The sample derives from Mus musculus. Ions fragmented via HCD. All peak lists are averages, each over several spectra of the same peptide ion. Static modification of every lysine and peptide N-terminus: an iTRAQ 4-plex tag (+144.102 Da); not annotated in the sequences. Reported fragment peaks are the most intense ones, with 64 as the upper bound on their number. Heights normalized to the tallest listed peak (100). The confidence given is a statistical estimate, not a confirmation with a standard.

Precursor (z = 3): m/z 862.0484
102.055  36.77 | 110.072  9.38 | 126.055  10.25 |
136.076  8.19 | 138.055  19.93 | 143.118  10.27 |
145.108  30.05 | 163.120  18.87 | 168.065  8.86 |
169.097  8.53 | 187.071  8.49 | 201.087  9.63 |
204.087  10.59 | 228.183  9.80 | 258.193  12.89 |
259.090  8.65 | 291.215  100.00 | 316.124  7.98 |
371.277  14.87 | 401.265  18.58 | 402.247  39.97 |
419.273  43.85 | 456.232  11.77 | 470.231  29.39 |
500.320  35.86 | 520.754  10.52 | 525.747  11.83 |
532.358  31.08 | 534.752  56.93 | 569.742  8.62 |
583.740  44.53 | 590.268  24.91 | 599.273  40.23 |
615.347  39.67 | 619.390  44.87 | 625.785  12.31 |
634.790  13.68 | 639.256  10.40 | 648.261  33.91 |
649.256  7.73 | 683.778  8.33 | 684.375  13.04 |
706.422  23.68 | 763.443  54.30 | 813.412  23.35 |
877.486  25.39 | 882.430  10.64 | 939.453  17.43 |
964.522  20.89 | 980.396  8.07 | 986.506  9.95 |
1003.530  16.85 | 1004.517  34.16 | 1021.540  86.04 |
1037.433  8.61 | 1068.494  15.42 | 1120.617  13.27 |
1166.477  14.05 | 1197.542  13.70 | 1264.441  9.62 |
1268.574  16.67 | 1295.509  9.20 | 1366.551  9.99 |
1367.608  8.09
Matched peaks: 291.215 = y1 +K | 419.273 = y2 +Q | 532.358 = y3 +L | 619.390 = y4 +S | 706.422 = y5 +S | 763.443 = y6 +G | 877.486 = y7 +N | 964.522 = y8 +S | 1021.540 = y9 +G | 1120.617 = y10 +V | 258.193 = b1 +L | 371.277 = b2 +L | 500.320 = b3 +E | 615.347 = b4 +D | 1264.441 = b9 | 401.265 = y2-H2O | 402.247 = y2-NH3 | 1003.530 = y9-H2O | 1004.517 = y9-NH3 | 684.375 = b5-H3PO4 | 813.412 = b6-H3PO4 | 1037.433 = b8-H3PO4 | 1166.477 = b9-H3PO4 | 1295.509 = b10-H3PO4 | 1366.551 = b11-H3PO4 | 187.071 = GE internal | 201.087 = EA internal | 259.090 = EE internal | 316.124 = GSNG internal | 102.055 = Imm-E | 145.108 = tag ion
ID: LLEDS(ph)ES(ph)GEEAVGSNGSSLQK
Posterior probability: 99%
Modified residues: phosphorylation on S5 and phosphorylation on S7 | Theoretical neutral mass: 2583.1234 Da | Residues the ladder does not order: S5-E9, E10-A11